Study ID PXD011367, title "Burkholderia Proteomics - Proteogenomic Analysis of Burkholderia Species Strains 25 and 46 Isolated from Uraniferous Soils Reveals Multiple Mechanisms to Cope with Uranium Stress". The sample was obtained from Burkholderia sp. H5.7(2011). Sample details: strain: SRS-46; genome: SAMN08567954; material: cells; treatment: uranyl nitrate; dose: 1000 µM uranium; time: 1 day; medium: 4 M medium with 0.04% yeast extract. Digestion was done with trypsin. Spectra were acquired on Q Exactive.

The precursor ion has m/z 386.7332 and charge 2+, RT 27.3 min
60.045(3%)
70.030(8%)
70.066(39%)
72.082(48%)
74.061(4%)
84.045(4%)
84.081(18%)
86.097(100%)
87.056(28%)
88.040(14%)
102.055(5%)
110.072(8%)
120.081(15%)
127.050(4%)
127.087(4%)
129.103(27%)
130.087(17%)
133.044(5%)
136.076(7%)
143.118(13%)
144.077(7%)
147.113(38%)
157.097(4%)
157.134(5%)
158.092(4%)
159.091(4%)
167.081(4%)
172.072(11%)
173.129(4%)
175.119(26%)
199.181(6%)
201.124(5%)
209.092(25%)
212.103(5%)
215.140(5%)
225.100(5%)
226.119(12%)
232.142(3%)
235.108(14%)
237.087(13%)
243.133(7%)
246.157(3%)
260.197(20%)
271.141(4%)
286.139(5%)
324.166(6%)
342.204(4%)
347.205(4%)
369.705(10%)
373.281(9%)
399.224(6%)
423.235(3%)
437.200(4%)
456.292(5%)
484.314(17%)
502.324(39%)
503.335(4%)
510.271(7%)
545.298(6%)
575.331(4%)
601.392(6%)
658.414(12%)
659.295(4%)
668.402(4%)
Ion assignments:
| m/z | ion |
|---|---|
| 147.11 | y1 |
| 260.20 | y2 |
| 373.28 | y3 |
| 502.32 | y4 |
| 601.39 | y5 |
| 658.41 | y6 |
| 172.07 | b2 |
| 271.14 | b3 |
| 129.10 | y1-H2O |
| 130.09 | y1-NH3 |
| 484.31 | y4-H2O |
| 87.06 | a1 |
| 144.08 | a2 |
| 157.10 | GV internal |
| 215.14 | EL-CO internal |
| 243.13 | EL internal |
| 286.14 | GVE internal |
| 342.20 | VEL internal |
| 399.22 | GVEL internal |
| 72.08 | V immonium |
| 84.05 | E-H2O immonium |
| 84.08 | K-NH3 immonium |
| 86.10 | L/I immonium |
| 102.06 | E immonium |
Peptide candidates:
  NGVELIK | very high
Elemental formula: C34H61N9O11; Theoretical neutral mass: 771.4491 Da; Precursor error: +3.6 ppm; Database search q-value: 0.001; Neutral mass: 771.452 Da